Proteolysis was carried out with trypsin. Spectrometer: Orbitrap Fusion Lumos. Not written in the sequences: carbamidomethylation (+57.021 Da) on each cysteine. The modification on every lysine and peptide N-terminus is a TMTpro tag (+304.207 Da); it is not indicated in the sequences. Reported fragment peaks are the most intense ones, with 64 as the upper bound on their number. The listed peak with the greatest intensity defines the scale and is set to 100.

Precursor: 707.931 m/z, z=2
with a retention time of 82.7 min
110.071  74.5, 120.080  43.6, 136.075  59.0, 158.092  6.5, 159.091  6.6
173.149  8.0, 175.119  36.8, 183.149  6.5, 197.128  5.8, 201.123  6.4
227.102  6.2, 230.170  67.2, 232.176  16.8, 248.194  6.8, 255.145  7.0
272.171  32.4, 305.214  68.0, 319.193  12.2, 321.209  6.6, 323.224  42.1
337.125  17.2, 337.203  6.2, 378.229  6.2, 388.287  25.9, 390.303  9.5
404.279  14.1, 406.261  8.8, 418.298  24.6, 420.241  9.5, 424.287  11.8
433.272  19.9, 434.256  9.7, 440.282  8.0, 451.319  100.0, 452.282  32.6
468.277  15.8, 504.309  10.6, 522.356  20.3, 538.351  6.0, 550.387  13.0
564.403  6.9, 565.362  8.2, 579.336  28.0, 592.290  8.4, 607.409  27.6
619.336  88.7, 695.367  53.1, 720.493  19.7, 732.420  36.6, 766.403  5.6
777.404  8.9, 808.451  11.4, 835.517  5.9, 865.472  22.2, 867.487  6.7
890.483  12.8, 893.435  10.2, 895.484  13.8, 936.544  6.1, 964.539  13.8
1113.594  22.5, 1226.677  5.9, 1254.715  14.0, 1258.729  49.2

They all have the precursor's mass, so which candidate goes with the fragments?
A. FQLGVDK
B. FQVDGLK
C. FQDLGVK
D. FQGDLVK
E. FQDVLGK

Candidate C: FQDLGVK.

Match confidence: 99%
Annotation: 120.08 (imm. F) | 305.21 (intact tag) | 424.29 (a1) | 451.32 (y1) | 452.28 (b1) | 550.39 (y2) | 607.41 (y3) | 695.37 (b3) | 720.49 (y4) | 808.45 (b4) | 835.52 (y5) | 865.47 (b5) | 936.54 (a6) | 964.54 (b6)